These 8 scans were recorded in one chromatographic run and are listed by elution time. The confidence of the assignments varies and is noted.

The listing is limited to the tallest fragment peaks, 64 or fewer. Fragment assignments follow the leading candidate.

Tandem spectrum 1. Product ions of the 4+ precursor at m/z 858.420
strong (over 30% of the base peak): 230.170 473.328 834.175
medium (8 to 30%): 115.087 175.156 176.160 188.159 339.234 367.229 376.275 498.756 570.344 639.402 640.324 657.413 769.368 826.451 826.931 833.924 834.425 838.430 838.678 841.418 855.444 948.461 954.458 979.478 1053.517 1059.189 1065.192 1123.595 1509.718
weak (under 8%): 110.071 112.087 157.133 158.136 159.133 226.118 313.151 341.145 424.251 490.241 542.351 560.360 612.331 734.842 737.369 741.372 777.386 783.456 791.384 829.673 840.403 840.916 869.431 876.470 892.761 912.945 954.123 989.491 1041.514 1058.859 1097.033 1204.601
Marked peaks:
376.275 y1 +K(+229.16)
473.328 y2 +P
560.360 y3 +S
657.413 y4 +P
367.229 b1 +(+229.16)-H
424.251 b2 +G
640.324 b4 +SE
769.368 b5 +E
840.403 b6 +A
498.756 b7^2+ +R
734.842 b11^2+
791.384 b12^2+ +L
840.916 b13^2+ +V
869.431 b14^2+ +G
912.945 b15^2+ +S
948.461 b16^2+ +A
737.369 b19^3+ +TGR
542.351 y3-H2O
639.402 y4-H2O
783.456 y6-H3PO4
1123.595 y10-H3PO4
826.931 y16-H3PO4^2+
876.470 y17-H3PO4^2+
979.478 b7-NH3
1097.033 b19-NH3^2+
339.234 a1
612.331 a4
741.372 a5
833.924 parent-H3PO4^4+
226.118 int PQ
313.151 int PQS
341.145 int PGGE
110.071 imm(H)
112.087 imm(R-NH3)
230.170 cleaved tag
834.175 parent-H3PO4^4+ 13C
834.425 parent-H3PO4^4+ 13C2
841.418 b13^2+ 13C
Rank 1: (+229.16)-HGSEEARPQSC(+57.02)LVGSATGRPGGEGS(+79.97)PSPK(+229.16) - 0.95
Monoisotopic mass: 3429.6502 Da
Bonds covered: 17 of 28
Protein: Serine/threonine-protein kinase PAK 6 (PAK6, Q9NQU5)

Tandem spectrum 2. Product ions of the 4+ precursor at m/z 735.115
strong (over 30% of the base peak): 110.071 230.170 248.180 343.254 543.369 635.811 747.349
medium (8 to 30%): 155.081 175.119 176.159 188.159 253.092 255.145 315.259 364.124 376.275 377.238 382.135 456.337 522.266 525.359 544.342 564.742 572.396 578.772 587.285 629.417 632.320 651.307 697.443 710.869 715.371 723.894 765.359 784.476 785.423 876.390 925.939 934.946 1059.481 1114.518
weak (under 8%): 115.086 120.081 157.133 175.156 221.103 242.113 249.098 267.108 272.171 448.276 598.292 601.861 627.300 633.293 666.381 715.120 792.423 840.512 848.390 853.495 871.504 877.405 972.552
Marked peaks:
175.119 y1 +R
272.171 y2 +P
522.266 y4 +SY
651.307 y5 +E
587.285 y10^2+
635.811 y11^2+ +P
343.254 b1 +(+229.16)-I
456.337 b2 +I
543.369 b3 +S
697.443 b5 +PG
784.476 b6 +S
871.504 b7 +S
972.552 b8 +T
255.145 y2-NH3
633.293 y5-H2O
1059.481 y9-NH3
578.772 y10-NH3^2+
627.300 y11-NH3^2+
525.359 b3-H2O
853.495 b7-H2O
785.423 b14-H3PO4^2+
315.259 a1
242.113 int SPG
230.170 cleaved tag
Rank 1: (+229.16)-IISPGSSTPSSTRS(+79.97)PPPGRDESYPR - 0.85
Monoisotopic mass: 2936.4232 Da
Bonds covered: 13 of 24
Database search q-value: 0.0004
Protein: Regulation of nuclear pre-mRNA domain-containing protein 2 (RPRD2, Q5VT52)

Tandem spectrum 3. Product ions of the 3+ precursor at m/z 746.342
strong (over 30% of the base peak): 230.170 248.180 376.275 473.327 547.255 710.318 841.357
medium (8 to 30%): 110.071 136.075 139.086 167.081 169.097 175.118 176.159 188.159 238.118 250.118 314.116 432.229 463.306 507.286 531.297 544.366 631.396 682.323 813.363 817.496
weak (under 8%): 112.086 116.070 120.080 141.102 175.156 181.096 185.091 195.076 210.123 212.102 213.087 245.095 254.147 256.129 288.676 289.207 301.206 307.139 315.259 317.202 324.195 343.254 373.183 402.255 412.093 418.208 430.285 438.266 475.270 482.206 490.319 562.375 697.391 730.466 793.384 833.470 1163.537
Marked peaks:
376.275 y1 +K(+229.16)
473.327 y2 +P
544.366 y3 +A
631.396 y4 +S
730.466 y5 +V
817.496 y6 +S
317.202 b1 +(+229.16)-S
432.229 b2 +D
547.255 b3 +D
710.318 b4 +Y
841.357 b5 +M
289.207 a1
682.323 a4
813.363 a5
141.102 int PA-CO
169.097 int PA
238.118 int PAS-H2O
245.095 int PM(+15.99)
256.129 int PAS
412.093 int PM(+15.99)S(+79.97)
136.075 imm(Y)
230.170 cleaved tag
Rank 1: (+229.16)-SDDYMPM(+15.99)S(+79.97)PASVSAPK(+229.16) - 0.90
Monoisotopic mass: 2236.0199 Da
Bonds covered: 11 of 15
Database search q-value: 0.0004
Protein: Insulin receptor substrate 2 (IRS2, Q9Y4H2)

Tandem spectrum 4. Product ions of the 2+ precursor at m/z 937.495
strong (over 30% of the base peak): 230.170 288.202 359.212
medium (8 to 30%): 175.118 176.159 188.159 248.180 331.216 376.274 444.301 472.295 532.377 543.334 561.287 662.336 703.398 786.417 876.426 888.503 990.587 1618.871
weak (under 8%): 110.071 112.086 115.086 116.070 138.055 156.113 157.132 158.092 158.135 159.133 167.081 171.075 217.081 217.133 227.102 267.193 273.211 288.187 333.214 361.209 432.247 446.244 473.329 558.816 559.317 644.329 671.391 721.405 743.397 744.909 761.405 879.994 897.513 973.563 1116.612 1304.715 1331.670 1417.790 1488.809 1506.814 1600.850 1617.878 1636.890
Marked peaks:
175.118 y1 +R
288.202 y2 +L
359.212 b1 +(+229.16)-E
472.295 b2 +I
543.334 b3 +A
671.391 b4 +Q
786.417 b5 +D
158.092 y1-NH3
990.587 y6-H3PO4
1304.715 y9-H3PO4
1417.790 y10-H3PO4
1488.809 b9-H3PO4
744.909 b9-H3PO4^2+
331.216 a1
444.301 a2
888.503 parent-H3PO4^2+
112.086 imm(R-NH3)
230.170 cleaved tag
Rank 1: (+229.16)-EIAQDFK(+229.16)T(+79.97)DLR - 0.99
Monoisotopic mass: 1872.9752 Da
Bonds covered: 7 of 10
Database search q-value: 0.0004

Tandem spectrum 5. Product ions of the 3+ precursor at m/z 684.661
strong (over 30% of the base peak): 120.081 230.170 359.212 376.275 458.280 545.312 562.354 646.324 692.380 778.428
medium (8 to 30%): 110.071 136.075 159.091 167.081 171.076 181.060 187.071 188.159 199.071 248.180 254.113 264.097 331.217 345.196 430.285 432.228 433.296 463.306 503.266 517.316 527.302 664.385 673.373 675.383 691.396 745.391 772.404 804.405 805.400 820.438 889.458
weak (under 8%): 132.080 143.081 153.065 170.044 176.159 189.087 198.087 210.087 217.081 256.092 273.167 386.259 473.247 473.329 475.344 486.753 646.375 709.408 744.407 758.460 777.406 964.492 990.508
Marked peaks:
376.275 y1 +K(+229.16)
562.354 y2 +W
691.396 y3 +E
778.428 y4 +S
964.492 y6 +GE
359.212 b1 +(+229.16)-E
458.280 b2 +V
545.312 b3 +S
692.380 b4 +F
820.438 b5 +Q
273.167 y2-NH3^2+
527.302 b3-H2O
889.458 b6-H3PO4
990.508 b7-H3PO4
331.217 a1
430.285 a2
517.316 a3
664.385 a4
187.071 int GE
189.087 int ES-CO
199.071 int ES-H2O
217.081 int ES
120.081 imm(F)
159.091 imm(W)
230.170 cleaved tag
Rank 1: (+229.16)-EVSFQS(+79.97)TGESEWK(+229.16) - 0.75 or (+229.16)-EVSFQST(+79.97)GESEWK(+229.16) - 0.25
Too few site-determining ions to place the modification firmly.
Protein: Complement component 1 Q subcomponent-binding protein, mitochondrial (C1QBP, Q07021)

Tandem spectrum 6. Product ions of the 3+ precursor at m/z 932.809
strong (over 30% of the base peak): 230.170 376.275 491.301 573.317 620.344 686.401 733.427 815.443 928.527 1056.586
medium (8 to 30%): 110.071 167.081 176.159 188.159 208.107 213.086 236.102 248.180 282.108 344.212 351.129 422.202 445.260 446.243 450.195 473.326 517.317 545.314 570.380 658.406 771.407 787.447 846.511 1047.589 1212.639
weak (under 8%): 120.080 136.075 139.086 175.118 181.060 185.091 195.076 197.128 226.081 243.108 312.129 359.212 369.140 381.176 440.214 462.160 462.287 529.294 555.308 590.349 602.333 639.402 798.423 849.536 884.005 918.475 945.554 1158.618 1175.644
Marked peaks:
376.275 y1 +K(+229.16)
491.301 y2 +D
620.344 y3 +E
733.427 y4 +L
846.511 y5 +L
1047.589 y7 +NS
1175.644 y8 +Q
344.212 b1 +(+229.16)-N
445.260 b2 +T
573.317 b3 +Q
686.401 b4 +I
815.443 b5 +E
928.527 b6 +L
1056.586 b7 +Q
602.333 y3-H2O
1158.618 y8-NH3
555.308 b3-H2O
798.423 b5-NH3
1212.639 b9-H3PO4
658.406 a4
787.447 a5
185.091 int PD-CO
213.086 int PD
243.108 int QN
440.214 int PDVQ
230.170 cleaved tag
Rank 1: (+229.16)-NTQIELQSS(+79.97)PDVQNSLLEDK(+229.16) - 0.75 or (+229.16)-NTQIELQS(+79.97)SPDVQNSLLEDK(+229.16) - 0.20
Too few site-determining ions to place the modification firmly.
Protein: Protein TASOR (TASOR, Q9UK61)

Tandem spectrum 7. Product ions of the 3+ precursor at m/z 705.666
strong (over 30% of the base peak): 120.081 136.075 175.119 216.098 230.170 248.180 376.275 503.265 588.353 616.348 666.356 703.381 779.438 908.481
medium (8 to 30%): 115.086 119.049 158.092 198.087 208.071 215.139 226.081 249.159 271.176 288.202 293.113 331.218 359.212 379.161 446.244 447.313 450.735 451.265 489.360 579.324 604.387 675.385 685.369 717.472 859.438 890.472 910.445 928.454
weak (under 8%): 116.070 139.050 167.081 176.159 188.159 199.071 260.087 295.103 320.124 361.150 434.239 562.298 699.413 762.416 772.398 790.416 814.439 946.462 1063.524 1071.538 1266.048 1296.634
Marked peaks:
175.119 y1 +R
288.202 y2 +I
451.265 y3 +Y
579.324 y4 +Q
666.356 y5 +S
779.438 y6 +L
908.481 y7 +E
1071.538 y8 +Y
359.212 b1 +(+229.16)-E
446.244 b2 +S
503.265 b3 +G
616.348 b4 +L
703.381 b5 +S
790.416 b6 +S
158.092 y1-NH3
271.176 y2-NH3
434.239 y3-NH3
562.298 y4-NH3
762.416 y6-NH3
890.472 y7-H2O
685.369 b5-H2O
772.398 b6-H2O
859.438 b7-H2O
946.462 b8-H3PO4
331.218 a1
588.353 a4
675.385 a5
198.087 int SQ-H2O
216.098 int SQ
293.113 int YE
361.150 int SQY-H2O
379.161 int SQY
136.075 imm(Y)
230.170 cleaved tag
Rank 1: (+229.16)-ESGLSSSS(+79.97)YELSQYIR - 0.50 or (+229.16)-ESGLSSS(+79.97)SYELSQYIR - 0.40
Too few site-determining ions to place the modification firmly.
Protein: Protein transport protein Sec16B (SEC16B, Q96JE7)

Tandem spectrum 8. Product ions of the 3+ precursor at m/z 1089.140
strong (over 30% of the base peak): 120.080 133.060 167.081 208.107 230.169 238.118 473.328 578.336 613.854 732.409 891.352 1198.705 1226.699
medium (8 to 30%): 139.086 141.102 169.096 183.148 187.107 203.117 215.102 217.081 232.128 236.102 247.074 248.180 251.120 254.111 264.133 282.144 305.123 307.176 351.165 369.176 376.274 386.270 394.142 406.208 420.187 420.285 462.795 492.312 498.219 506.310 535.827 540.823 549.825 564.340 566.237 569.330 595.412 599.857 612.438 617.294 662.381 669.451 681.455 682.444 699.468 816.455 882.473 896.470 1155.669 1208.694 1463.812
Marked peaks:
133.060 y1 +N
232.128 y2 +V
386.270 b1 +(+229.16)-R
612.438 b3 +LL
699.468 b4 +S
462.795 b7^2+ +PAG
506.310 b8^2+ +S
549.825 b9^2+ +S
1155.669 b10 +G
578.336 b10^2+
1226.699 b11 +A
613.854 b11^2+
662.381 b12^2+ +P
215.102 y2-NH3
595.412 b3-NH3
681.455 b4-H2O
682.444 b4-NH3
540.823 b9-H2O^2+
569.330 b10-H2O^2+
1208.694 b11-H2O
1463.812 b14-H3PO4
732.409 b14-H3PO4^2+
816.455 b16-H3PO4^2+
896.470 b17-H3PO4^2+
1198.705 a11
141.102 int PA-CO
169.096 int PA
217.081 int SE
247.074 int MD
264.133 int PPS-H2O
282.144 int PPS
369.176 int PPSS
394.142 int FMD
498.219 int PPSSE
120.080 imm(F)
230.169 cleaved tag
Rank 1: (+229.16)-RLLSPAGSSGAPAS(+79.97)PAC(+57.02)SS(+79.97)PPSSEFMDVN - 0.50 or (+229.16)-RLLSPAGSSGAPAS(+79.97)PAC(+57.02)SSPPSS(+79.97)EFMDVN - 0.20 or (+229.16)-RLLSPAGSSGAPAS(+79.97)PAC(+57.02)SSPPS(+79.97)SEFMDVN - 0.20 or (+229.16)-RLLSPAGSSGAPAS(+79.97)PAC(+57.02)S(+79.97)SPPSSEFMDVN - 0.05
Too few site-determining ions to place the modification firmly.
Protein: Ubiquitin carboxyl-terminal hydrolase 11 (USP11, P51784)

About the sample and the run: Biological source: Homo sapiens. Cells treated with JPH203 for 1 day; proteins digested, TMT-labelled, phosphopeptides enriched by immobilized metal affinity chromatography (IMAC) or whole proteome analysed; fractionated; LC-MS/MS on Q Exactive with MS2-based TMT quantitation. Sample conditions: strain: KKU-213; material: biliary tract cancer cells; extract: IMAC phosphopeptide enrichment. The peptides result from digestion with trypsin. Instrument = Q Exactive.